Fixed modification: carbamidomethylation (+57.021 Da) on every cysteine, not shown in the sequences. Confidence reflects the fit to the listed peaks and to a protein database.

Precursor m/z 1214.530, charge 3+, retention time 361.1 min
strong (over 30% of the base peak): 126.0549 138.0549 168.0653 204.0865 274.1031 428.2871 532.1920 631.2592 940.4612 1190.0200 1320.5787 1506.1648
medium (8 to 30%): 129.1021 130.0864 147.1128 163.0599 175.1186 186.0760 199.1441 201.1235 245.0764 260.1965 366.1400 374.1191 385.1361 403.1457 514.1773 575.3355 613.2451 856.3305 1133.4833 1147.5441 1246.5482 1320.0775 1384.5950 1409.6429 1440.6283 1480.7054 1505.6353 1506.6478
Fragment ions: 129.1021 = y1-H2O; 130.0864 = y1-NH3; 147.1128 = y1; 245.0764 = int DE; 260.1965 = y2; 274.1031 = b3; 374.1191 = int DEE; 385.1361 = b4-H2O; 403.1457 = b4; 514.1773 = b5-H2O; 532.1920 = b5; 575.3355 = y5; 613.2451 = b6-H2O; 631.2592 = b6; 856.3305 = b8-NH3; 1147.5441 = y9; 1190.0200 = y20²⁺; 1246.5482 = y21²⁺; 1320.0775 = y22²⁺; 1320.5787 = y22²⁺ 13C; 1384.5950 = y23²⁺; 1409.6429 = y11; 1480.7054 = y12; 1505.6353 = y25²⁺
Possible sequences:
1. TGDEEVNQEFINMNESDAHAFDEEWQSEVLK as its M+1 isotope (confidence 0.85)
Share of listed intensity explained: 52%

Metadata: The biological material was derived from Homo sapiens. Experimental condition: material: ejaculated spermatozoa. The proteins had been digested by trypsin. Note that fragmentation was by HCD.